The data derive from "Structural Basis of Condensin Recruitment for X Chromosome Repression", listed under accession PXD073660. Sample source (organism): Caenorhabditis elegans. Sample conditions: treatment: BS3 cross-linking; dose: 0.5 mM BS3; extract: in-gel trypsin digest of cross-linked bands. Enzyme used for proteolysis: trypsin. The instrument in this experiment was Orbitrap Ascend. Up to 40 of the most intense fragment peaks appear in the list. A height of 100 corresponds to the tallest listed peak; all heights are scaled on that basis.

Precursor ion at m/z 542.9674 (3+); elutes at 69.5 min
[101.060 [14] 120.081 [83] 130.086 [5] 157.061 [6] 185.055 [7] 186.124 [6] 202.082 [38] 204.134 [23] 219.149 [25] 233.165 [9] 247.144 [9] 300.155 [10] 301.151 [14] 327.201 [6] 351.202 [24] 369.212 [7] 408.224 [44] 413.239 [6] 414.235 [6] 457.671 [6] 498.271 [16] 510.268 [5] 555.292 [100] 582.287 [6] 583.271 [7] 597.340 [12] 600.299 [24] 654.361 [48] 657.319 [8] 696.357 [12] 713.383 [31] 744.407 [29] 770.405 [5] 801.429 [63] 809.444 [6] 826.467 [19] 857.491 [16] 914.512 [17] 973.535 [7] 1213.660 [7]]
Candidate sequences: unknown